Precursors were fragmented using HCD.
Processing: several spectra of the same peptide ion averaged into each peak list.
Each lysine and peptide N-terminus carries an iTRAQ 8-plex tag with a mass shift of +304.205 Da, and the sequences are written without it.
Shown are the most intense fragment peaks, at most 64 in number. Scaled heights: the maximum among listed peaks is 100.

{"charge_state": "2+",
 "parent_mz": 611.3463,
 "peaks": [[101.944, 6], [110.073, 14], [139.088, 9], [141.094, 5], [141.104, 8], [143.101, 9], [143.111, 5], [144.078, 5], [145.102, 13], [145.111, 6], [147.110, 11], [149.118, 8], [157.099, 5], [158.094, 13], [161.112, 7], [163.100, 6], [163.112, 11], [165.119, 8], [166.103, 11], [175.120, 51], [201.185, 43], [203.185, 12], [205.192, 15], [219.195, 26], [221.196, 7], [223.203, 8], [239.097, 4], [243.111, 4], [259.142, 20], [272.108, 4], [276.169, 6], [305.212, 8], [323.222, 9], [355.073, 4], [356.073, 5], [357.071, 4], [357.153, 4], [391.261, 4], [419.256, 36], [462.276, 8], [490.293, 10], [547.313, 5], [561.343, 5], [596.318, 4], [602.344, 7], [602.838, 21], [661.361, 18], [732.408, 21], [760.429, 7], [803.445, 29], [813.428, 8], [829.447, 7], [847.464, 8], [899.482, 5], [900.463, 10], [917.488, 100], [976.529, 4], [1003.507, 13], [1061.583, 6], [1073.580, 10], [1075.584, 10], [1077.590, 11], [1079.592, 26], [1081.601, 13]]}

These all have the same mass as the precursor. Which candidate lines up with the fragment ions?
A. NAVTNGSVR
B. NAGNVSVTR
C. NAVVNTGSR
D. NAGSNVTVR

B: NAGNVSVTR. Totals of matched b and y ions: 5 for A, 12 for B, 5 for C and 7 for D.

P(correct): 99%
Annotation:
158.094,y1-NH3
175.120,y1
243.111,int. AGN
259.142,y2-NH3
276.169,y2
305.212,whole tag
391.261,a1
419.256,b1
462.276,y4
490.293,b2
547.313,b3
561.343,y5
602.344,parent-H2O++
602.838,parent-NH3++
661.361,b4
732.408,y7
760.429,b5
803.445,y8
829.447,b6-H2O
847.464,b6